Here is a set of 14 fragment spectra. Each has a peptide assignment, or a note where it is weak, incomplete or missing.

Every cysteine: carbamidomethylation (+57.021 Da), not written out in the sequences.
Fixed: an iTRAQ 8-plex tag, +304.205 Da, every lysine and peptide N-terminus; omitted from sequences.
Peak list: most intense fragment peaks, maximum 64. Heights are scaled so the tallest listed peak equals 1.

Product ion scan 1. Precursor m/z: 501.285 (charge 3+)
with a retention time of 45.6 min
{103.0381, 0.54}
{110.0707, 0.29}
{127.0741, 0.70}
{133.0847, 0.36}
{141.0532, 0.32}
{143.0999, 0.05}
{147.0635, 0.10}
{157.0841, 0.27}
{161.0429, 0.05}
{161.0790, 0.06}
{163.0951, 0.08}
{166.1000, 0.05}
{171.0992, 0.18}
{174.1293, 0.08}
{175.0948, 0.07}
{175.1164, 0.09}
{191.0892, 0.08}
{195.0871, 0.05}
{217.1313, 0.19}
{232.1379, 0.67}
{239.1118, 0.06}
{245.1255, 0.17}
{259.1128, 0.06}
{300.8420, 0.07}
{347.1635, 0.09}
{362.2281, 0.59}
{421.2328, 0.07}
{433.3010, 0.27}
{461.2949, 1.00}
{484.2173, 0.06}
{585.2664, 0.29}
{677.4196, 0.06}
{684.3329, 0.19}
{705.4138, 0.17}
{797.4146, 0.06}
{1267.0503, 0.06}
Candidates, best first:
* GVPFLVTHDGR: 0.99
Calculated mass: 1500.8356 Da | Share of listed intensity explained: 56% | Bond coverage: 9 of 10
Assigned peaks: y1 +R = 175.1164, y2 +G = 232.1379, y3 +D = 347.1635, y4 +H = 484.2173, y5 +T = 585.2664, y6 +V = 684.3329, y7 +L = 797.4146, b1 +G = 362.2281, b2 +V = 461.2949, b4 +PF = 705.4138, a2 = 433.3010, a4 = 677.4196, int(PF-CO) = 217.1313, int(TH) = 239.1118, int(PF) = 245.1255, imm H = 110.0707

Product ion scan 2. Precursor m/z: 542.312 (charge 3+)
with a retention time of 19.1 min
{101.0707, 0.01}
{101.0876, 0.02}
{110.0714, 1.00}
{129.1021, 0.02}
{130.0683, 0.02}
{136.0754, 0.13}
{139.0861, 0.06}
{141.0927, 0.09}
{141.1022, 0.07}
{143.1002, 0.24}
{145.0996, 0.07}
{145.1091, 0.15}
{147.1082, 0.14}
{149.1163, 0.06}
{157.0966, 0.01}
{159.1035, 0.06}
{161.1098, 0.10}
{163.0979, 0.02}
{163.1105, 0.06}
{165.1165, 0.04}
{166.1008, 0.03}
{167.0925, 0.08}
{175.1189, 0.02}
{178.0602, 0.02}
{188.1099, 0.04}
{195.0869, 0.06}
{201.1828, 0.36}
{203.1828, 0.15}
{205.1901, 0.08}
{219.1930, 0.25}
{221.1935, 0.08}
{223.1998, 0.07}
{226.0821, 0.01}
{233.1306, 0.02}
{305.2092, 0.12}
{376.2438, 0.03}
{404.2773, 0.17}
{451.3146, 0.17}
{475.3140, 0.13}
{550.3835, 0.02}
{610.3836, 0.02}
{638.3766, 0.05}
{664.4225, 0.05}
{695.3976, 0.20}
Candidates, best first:
* VAYGHENVK: 0.99
Calculated mass: 1623.9194 Da | Share of listed intensity explained: 48% | Bond coverage: 7 of 8
Assigned peaks: y1 +K = 451.3146, y2 +V = 550.3835, y3 +N = 664.4225, b1 +V = 404.2773, b2 +A = 475.3140, b3 +Y = 638.3766, b4 +G = 695.3976, a3 = 610.3836, int(GH-CO) = 167.0925, int(GH) = 195.0869, imm H = 110.0714, imm Y = 136.0754, whole tag = 305.2092

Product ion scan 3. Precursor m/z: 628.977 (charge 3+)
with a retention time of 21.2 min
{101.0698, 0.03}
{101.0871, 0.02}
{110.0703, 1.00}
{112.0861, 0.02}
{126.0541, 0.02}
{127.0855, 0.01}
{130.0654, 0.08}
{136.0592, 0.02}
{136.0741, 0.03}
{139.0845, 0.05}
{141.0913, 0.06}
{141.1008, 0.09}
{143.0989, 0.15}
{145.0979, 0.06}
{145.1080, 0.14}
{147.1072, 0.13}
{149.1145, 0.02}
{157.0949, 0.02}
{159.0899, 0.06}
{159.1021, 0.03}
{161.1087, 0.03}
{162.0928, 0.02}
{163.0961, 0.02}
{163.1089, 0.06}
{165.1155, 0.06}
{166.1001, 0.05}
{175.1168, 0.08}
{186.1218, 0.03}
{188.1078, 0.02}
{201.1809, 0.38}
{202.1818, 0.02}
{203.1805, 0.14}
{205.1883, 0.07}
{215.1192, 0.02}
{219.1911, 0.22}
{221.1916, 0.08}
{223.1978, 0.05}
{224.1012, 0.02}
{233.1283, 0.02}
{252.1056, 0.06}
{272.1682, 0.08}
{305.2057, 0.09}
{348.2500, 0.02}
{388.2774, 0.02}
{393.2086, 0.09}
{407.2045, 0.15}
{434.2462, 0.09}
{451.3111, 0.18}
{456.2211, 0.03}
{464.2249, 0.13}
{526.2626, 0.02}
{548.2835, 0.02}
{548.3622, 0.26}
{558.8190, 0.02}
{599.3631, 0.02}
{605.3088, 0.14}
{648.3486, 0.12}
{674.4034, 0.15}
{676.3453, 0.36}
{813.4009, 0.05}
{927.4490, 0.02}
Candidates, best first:
* EGGGAHNWGS[Phospho]PK: 0.99
Calculated mass: 1883.9141 Da | Share of listed intensity explained: 52% | Bond coverage: 8 of 11
Assigned peaks: y1 +K = 451.3111, y2 +P = 548.3622, b1 +E = 434.2462, b3 +GG = 548.2835, b4 +G = 605.3088, b5 +A = 676.3453, b6 +H = 813.4009, b6++ = 407.2045, b7 +N = 927.4490, b7++ = 464.2249, y4-H3PO4 = 674.4034, a5 = 648.3486, int(HN) = 252.1056, imm H = 110.0703, imm W = 159.0899, whole tag = 305.2057

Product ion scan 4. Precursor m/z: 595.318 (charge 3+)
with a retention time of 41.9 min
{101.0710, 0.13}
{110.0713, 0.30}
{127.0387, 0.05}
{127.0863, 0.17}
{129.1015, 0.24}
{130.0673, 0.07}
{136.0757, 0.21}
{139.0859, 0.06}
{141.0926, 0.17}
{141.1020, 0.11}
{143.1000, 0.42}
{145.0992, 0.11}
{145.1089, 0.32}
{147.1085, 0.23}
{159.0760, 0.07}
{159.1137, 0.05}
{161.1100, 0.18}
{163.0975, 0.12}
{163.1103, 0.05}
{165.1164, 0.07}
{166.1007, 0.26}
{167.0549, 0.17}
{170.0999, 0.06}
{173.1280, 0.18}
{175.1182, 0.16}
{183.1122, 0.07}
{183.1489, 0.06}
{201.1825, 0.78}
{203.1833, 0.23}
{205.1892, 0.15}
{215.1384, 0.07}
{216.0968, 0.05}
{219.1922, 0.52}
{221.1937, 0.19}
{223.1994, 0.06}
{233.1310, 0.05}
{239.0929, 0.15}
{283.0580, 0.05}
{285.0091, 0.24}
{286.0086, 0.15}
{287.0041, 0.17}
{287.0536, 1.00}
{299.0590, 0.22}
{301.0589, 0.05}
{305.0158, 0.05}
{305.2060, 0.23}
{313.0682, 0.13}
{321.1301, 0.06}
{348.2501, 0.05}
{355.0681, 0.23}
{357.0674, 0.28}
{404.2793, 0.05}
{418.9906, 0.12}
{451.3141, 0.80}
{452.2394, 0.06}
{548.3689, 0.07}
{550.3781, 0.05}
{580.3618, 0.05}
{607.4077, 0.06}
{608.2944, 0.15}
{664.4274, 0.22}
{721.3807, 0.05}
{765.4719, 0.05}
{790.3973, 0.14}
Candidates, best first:
* M[Oxidation]SS[Phospho]LSLTGGVK: 0.40
* M[Oxidation]S[Phospho]SLSLTGGVK: 0.35
* M[Oxidation]SSLS[Phospho]LTGGVK: 0.10
The site of the modification is ambiguous.
Assigned peaks under the best match: y1 +K = 451.3141, y2 +V = 550.3781, y3 +G = 607.4077, y4 +G = 664.4274, y5 +T = 765.4719, b1 +M[Oxidation] = 452.2394, b3-H3PO4 = 608.2944, b4-H3PO4 = 721.3807

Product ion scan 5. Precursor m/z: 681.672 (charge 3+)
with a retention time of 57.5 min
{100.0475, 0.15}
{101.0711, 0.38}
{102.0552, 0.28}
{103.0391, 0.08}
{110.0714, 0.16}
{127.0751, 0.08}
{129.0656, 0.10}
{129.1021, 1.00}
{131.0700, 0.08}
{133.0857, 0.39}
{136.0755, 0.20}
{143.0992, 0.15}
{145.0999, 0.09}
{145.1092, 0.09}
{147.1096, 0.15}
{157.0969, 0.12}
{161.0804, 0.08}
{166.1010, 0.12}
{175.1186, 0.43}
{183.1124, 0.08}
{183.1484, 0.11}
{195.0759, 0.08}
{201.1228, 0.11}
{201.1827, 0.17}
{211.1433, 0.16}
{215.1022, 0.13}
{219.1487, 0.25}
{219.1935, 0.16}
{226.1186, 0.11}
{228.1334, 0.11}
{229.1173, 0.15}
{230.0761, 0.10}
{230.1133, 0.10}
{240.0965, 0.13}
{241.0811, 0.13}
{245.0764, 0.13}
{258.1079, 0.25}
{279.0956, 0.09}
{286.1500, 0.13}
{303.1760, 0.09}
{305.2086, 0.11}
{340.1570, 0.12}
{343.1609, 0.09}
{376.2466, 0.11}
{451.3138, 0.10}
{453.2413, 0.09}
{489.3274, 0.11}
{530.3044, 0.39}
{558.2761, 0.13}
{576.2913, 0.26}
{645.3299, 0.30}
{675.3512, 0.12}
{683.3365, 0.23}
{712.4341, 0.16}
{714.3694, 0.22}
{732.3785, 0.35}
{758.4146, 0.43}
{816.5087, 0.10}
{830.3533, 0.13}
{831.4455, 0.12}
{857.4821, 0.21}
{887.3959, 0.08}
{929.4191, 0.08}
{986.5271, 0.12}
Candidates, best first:
* SS[Phospho]DVGVQEVLDNIQR: 0.70
* S[Phospho]SDVGVQEVLDNIQR: 0.25
The site of the modification is ambiguous.
Assigned peaks under the best match: y1 +R = 175.1186, y2 +Q = 303.1760, y4 +NI = 530.3044, y5 +D = 645.3299, y6 +L = 758.4146, y7 +V = 857.4821, y8 +E = 986.5271, b5 = 830.3533, b6 +V = 929.4191, y2-NH3 = 286.1500, b3-H3PO4 = 576.2913, b4-H3PO4 = 675.3512, b5-H3PO4 = 732.3785, b6-H3PO4 = 831.4455, int(LDN) = 343.1609, imm Q = 101.0711, imm E = 102.0552

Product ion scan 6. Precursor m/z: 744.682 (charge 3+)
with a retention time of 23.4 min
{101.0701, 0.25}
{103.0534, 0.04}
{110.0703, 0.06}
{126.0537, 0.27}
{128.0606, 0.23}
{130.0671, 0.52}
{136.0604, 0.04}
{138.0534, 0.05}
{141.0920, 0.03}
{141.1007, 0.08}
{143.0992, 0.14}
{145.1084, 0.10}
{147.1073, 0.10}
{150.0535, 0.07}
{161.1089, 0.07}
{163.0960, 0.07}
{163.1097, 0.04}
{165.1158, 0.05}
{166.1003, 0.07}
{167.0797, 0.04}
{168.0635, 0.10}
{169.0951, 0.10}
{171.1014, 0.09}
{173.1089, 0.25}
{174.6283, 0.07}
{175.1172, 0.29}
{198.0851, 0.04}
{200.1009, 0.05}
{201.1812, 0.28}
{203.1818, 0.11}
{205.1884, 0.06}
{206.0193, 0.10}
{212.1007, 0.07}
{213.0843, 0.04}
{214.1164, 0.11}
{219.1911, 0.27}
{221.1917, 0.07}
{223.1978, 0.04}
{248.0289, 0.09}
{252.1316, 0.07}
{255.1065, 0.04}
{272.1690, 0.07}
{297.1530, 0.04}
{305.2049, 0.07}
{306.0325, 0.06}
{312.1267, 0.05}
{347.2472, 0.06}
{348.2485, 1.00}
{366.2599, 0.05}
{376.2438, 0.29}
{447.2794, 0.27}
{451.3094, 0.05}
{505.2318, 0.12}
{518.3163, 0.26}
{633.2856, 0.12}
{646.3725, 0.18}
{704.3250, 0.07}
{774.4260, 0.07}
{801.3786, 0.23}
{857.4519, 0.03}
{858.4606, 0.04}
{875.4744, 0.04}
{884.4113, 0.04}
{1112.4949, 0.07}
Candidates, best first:
* AAAQQTFGGNT[Phospho]PAQTNDR: 0.99
Calculated mass: 2231.0275 Da | Share of listed intensity explained: 42% | Bond coverage: 11 of 17
Assigned peaks: y1 +R = 175.1172, y4 +TND = 505.2318, y5 +Q = 633.2856, y6 +A = 704.3250, y7 +P = 801.3786, b1 +A = 376.2438, b2 +A = 447.2794, b3 +A = 518.3163, b4 +Q = 646.3725, b5 +Q = 774.4260, b6 +T = 875.4744, y8-H3PO4 = 884.4113, y11-H3PO4 = 1112.4949, a1 = 348.2485, int(PAQ) = 297.1530, imm Q = 101.0701

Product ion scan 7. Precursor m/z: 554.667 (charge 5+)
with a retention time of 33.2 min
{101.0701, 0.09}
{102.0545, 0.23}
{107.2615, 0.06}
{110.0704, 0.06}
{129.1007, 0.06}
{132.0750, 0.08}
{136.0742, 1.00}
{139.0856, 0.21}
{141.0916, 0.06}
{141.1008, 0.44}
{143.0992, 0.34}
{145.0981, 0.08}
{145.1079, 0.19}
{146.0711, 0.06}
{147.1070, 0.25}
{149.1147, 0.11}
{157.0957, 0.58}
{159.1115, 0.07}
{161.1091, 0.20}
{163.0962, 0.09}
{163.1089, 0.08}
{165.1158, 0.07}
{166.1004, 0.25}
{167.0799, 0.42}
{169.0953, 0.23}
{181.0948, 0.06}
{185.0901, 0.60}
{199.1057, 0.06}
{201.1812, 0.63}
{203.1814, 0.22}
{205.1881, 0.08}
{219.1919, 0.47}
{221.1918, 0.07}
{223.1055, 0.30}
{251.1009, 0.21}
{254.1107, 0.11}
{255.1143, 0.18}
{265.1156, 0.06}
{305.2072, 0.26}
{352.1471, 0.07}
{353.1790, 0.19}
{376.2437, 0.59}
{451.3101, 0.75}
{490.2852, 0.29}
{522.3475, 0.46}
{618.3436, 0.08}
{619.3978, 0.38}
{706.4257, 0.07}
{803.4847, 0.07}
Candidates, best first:
* ANQDS[Phospho]DTESPSVSYTPSPAK: 0.30
* ANQDSDTES[Phospho]PSVSYTPSPAK: 0.20
* ANQDSDT[Phospho]ESPSVSYTPSPAK: 0.10
* ANQDSDTESPSVSY[Phospho]TPSPAK: 0.10
* none of these: 0.30
The site of the modification is ambiguous.
Assigned peaks under the best match: y1 +K = 451.3101, y2 +A = 522.3475, y3 +P = 619.3978, y4 +S = 706.4257, y5 +P = 803.4847, b1 +A = 376.2437, b2 +N = 490.2852, b3 +Q = 618.3436, int(SYT) = 352.1471, int(PSPA) = 353.1790, imm Q = 101.0701, imm E = 102.0545, imm Y = 136.0742, whole tag = 305.2072

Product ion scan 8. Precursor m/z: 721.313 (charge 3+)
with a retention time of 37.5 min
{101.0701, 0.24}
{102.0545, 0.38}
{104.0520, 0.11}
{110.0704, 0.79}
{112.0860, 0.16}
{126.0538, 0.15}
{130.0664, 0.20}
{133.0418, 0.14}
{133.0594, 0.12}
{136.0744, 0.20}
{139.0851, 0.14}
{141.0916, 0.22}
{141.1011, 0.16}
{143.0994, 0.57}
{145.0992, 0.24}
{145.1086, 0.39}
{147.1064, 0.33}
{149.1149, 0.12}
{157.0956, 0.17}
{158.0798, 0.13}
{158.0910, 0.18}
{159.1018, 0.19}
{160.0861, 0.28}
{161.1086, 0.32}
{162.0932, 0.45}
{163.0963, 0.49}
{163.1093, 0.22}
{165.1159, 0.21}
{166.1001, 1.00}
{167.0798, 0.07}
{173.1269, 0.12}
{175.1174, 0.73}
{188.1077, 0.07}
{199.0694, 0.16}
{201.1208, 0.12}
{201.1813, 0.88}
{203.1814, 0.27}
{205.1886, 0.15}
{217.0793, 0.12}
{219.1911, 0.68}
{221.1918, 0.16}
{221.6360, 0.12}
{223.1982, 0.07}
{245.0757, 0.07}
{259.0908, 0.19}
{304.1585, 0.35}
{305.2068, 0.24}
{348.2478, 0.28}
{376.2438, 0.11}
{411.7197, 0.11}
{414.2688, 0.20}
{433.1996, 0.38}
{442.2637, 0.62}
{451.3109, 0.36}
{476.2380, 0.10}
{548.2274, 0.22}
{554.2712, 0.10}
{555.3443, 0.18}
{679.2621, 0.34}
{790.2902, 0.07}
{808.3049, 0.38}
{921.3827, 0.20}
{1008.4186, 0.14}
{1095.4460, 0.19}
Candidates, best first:
* HLS[Phospho]ESESSLEMDEER: 0.60
* HLSES[Phospho]ESSLEMDEER: 0.40
The site of the modification is ambiguous.
Assigned peaks under the best match: y1 +R = 175.1174, y2 +E = 304.1585, y3 +E = 433.1996, y4 +D = 548.2274, y5 +M = 679.2621, y6 +E = 808.3049, y7 +L = 921.3827, y8 +S = 1008.4186, y9 +S = 1095.4460, b1 +H = 442.2637, b1++ = 221.6360, b2 +L = 555.3443, y1-NH3 = 158.0910, y6-H2O = 790.2902, a1 = 414.2688, imm E = 102.0545, imm M = 104.0520, imm H = 110.0704, imm R-NH3 = 112.0860, whole tag = 305.2068

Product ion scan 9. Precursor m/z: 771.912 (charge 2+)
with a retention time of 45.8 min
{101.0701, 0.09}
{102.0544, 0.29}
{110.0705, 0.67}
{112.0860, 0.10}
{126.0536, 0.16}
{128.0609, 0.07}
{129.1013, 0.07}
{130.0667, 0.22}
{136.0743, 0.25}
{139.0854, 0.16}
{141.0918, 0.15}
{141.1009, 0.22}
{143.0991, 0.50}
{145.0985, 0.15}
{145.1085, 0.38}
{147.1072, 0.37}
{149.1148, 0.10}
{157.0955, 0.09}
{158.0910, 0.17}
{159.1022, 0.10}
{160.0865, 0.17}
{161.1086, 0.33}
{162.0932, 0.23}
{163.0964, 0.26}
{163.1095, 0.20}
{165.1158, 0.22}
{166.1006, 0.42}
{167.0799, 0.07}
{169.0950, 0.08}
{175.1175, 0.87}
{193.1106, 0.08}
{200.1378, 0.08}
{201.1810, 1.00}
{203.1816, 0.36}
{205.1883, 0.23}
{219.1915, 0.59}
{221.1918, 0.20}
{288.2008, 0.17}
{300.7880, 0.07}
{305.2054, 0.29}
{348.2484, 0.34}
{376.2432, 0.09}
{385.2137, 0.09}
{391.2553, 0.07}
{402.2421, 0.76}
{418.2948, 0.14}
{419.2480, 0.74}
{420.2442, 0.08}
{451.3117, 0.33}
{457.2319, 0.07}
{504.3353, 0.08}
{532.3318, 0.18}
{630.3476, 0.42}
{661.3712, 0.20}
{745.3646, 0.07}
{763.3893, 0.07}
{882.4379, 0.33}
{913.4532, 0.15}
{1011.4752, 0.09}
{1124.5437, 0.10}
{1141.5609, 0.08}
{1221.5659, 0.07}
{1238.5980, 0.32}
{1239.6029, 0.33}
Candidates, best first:
* NLEHDLDNLR: 0.99
Calculated mass: 1541.8105 Da | Share of listed intensity explained: 42% | Bond coverage: 8 of 9
Assigned peaks: y1 +R = 175.1175, y2 +L = 288.2008, y3 +N = 402.2421, y5 +LD = 630.3476, y6 +D = 745.3646, y7 +H = 882.4379, y8 +E = 1011.4752, b1 +N = 419.2480, b2 +L = 532.3318, b3 +E = 661.3712, b5 +HD = 913.4532, b5++ = 457.2319, b7 +LD = 1141.5609, y1-NH3 = 158.0910, y3-NH3 = 385.2137, b7-NH3 = 1124.5437, b8-NH3 = 1238.5980, a1 = 391.2553, a2 = 504.3353, precursor-NH3++ = 763.3893, imm E = 102.0544, imm H = 110.0705, imm R-NH3 = 112.0860, b8-NH3 iso1 = 1239.6029

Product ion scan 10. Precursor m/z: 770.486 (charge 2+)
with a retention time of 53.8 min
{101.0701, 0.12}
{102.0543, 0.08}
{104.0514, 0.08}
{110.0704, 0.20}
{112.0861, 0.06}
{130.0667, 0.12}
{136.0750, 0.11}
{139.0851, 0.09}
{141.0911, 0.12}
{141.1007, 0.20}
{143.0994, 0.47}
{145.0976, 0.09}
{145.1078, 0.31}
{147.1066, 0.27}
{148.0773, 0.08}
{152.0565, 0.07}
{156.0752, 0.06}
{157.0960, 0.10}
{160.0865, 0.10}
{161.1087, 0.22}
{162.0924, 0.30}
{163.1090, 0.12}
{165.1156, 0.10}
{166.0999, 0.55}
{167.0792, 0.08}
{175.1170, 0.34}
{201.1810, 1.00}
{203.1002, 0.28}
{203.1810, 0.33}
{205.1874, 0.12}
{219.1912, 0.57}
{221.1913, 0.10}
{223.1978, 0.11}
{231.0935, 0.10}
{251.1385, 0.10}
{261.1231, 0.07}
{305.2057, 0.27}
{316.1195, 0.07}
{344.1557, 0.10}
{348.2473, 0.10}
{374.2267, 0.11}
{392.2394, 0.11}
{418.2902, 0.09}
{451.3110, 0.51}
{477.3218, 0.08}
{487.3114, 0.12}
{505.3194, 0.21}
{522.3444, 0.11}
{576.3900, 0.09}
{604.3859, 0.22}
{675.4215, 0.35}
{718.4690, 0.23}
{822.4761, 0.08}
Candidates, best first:
* SLVAFPVAK: 0.99
Calculated mass: 1538.9646 Da | Share of listed intensity explained: 23% | Bond coverage: 7 of 8
Assigned peaks: y1 +K = 451.3110, y2 +A = 522.3444, y4 +PV = 718.4690, b1 +S = 392.2394, b2 +L = 505.3194, b3 +V = 604.3859, b4 +A = 675.4215, b2-H2O = 487.3114, a2 = 477.3218, a3 = 576.3900, whole tag = 305.2057

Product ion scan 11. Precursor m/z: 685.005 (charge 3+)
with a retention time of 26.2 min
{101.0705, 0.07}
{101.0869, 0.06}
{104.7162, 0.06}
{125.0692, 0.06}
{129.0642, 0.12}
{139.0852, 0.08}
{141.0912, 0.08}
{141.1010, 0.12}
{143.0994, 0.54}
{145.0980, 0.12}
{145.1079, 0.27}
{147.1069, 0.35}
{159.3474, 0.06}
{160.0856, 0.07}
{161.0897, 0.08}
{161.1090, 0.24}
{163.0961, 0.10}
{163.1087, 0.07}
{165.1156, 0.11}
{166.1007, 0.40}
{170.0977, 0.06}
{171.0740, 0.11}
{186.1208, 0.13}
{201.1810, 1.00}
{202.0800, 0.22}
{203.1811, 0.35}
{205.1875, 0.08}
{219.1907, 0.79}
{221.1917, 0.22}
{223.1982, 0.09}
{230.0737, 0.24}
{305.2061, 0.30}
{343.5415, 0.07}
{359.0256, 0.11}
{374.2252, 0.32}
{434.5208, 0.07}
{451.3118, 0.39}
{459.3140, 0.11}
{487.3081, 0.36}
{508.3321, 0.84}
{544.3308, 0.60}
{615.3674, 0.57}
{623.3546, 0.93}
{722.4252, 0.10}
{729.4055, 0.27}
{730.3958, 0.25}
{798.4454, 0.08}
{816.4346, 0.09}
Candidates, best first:
* S[Phospho]LGANSSTDNVDGK: 0.85
* SLGANS[Phospho]STDNVDGK: 0.05
The site of the modification is ambiguous.
Calculated mass: 2051.9986 Da | Share of listed intensity explained: 31% | Bond coverage: 4 of 13
Assigned peaks under the best match: y1 +K = 451.3118, y2 +G = 508.3321, y3 +D = 623.3546, y4 +V = 722.4252, b3-H3PO4 = 544.3308, b4-H3PO4 = 615.3674, b5-H3PO4 = 729.4055

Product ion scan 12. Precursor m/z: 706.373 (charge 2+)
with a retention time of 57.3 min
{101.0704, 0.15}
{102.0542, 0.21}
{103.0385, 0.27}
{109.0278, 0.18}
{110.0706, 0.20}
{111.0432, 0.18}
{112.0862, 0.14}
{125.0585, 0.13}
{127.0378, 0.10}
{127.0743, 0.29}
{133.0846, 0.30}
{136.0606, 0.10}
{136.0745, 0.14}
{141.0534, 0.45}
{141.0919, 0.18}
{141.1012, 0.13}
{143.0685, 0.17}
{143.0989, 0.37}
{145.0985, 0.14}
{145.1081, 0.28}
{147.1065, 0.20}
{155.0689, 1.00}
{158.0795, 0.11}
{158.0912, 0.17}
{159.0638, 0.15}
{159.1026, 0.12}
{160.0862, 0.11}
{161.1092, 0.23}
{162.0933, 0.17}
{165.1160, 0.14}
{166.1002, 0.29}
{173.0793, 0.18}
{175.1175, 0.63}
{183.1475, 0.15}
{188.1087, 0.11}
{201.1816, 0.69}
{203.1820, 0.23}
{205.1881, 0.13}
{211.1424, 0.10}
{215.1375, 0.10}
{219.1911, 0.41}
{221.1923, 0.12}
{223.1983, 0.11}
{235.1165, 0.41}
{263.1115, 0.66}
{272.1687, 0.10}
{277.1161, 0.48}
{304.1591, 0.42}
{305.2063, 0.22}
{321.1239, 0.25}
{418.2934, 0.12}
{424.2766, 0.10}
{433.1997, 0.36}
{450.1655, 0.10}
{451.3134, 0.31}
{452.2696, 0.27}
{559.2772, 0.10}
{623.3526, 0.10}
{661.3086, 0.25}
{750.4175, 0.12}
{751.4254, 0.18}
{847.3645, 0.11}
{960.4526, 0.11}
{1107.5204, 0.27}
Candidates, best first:
* FLADLDEER: 0.99
Calculated mass: 1410.7298 Da | Share of listed intensity explained: 18% | Bond coverage: 6 of 8
Assigned peaks: y1 +R = 175.1175, y2 +E = 304.1591, y3 +E = 433.1997, y5 +LD = 661.3086, y7 +AD = 847.3645, y8 +L = 960.4526, b4 = 751.4254, y1-NH3 = 158.0912, imm E = 102.0542, imm R-NH3 = 112.0862

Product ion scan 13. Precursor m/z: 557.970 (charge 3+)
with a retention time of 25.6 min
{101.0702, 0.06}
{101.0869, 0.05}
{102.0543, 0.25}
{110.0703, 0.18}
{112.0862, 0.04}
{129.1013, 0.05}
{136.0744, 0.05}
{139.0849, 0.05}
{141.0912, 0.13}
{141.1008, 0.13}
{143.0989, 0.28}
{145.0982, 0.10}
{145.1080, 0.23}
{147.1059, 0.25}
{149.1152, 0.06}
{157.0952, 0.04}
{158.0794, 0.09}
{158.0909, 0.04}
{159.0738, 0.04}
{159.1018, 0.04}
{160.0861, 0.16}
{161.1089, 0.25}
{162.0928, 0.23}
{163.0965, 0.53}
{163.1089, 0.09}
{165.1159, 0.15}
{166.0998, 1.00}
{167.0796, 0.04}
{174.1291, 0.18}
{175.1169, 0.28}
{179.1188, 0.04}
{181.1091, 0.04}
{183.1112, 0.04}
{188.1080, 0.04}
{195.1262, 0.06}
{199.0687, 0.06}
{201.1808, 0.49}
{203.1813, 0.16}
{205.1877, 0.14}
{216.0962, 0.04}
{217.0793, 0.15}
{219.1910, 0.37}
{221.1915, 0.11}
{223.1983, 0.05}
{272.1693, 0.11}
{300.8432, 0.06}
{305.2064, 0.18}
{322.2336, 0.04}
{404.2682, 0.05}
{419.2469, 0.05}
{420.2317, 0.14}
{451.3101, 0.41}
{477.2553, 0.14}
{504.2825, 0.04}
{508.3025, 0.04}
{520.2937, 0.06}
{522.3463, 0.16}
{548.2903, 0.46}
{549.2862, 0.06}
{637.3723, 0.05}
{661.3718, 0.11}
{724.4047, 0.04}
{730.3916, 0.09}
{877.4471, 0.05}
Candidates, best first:
* DGAISEASDAK: 0.99
Calculated mass: 1670.8937 Da | Share of listed intensity explained: 23% | Bond coverage: 9 of 10
Assigned peaks: y1 +K = 451.3101, y2 +A = 522.3463, y3 +D = 637.3723, y4 +S = 724.4047, b1 +D = 420.2317, b2 +G = 477.2553, b3 +A = 548.2903, b4 +I = 661.3718, b6 +SE = 877.4471, b5-H2O = 730.3916, a3 = 520.2937, imm E = 102.0543, whole tag = 305.2064

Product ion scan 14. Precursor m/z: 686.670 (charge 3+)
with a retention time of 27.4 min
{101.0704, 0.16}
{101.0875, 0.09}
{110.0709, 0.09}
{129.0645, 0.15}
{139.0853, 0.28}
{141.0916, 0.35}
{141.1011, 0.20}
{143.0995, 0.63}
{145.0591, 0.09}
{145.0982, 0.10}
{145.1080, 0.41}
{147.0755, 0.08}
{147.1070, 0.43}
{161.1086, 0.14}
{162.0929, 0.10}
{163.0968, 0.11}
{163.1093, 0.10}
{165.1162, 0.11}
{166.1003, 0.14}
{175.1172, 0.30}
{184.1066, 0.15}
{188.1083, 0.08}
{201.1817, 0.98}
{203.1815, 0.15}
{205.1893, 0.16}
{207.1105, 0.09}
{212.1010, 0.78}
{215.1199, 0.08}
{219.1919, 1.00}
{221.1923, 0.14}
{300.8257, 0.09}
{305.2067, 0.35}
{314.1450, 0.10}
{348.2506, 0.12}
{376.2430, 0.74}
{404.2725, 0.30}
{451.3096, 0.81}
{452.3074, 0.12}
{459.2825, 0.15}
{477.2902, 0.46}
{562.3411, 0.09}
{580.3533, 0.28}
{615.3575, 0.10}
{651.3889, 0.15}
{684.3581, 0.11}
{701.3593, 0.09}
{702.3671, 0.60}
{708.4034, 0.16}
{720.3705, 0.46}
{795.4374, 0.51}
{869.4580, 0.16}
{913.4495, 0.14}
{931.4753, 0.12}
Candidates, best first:
* ATSS[Phospho]SPNFSSGAEK: 0.40
* ATSSS[Phospho]PNFSSGAEK: 0.40
* ATS[Phospho]SSPNFSSGAEK: 0.15
The site of the modification is ambiguous.
Assigned peaks under the best match: y1 +K = 451.3096, y2 +E = 580.3533, y3 +A = 651.3889, y4 +G = 708.4034, y5 +S = 795.4374, b1 +A = 376.2430, b2 +T = 477.2902, y2-H2O = 562.3411, b2-H2O = 459.2825, b5-H3PO4 = 720.3705, b7-H3PO4 = 931.4753, a1 = 348.2506, whole tag = 305.2067

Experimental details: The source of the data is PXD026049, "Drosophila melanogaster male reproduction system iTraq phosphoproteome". Species: Drosophila melanogaster. Male reproductive systems (testis, accessory gland, ejaculatory duct and bulb) dissected; proteins extracted, digested, iTRAQ-labelled, phosphopeptides enriched with TiO2; LC-MS/MS on Q Exactive HF. Sample details: material: male reproductive system (testis, accessory gland, ejaculatory duct, ejaculatory bulb); extract: TiO2 phosphopeptide enrichment; mixed conditions: Wolbachia wMel-infected and uninfected males, 3 replicates each. For digestion, trypsin was used. Setup: Q Exactive HF, HCD.